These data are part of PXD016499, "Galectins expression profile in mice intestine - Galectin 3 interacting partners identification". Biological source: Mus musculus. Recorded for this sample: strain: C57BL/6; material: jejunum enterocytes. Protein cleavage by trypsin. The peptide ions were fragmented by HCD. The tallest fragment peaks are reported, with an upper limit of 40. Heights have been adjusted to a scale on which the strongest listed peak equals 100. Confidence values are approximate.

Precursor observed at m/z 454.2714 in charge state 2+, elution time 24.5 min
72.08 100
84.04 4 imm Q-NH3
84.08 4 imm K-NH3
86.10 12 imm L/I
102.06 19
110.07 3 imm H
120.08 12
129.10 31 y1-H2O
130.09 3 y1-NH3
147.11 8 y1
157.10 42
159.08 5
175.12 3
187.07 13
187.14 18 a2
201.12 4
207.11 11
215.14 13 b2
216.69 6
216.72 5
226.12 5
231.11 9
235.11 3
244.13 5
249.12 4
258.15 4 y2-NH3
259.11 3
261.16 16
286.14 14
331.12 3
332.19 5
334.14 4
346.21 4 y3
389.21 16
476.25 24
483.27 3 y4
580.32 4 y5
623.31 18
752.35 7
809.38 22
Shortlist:
1. TLLPHAQK: high
Formula: C41H70N12O11
Precursor mass error: -0.5 ppm
Cleavages seen: 5 of 7
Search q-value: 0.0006
Protein match: Unconventional myosin-VIIb (Myo7b, Q99MZ6)
Measured neutral mass: 906.528 Da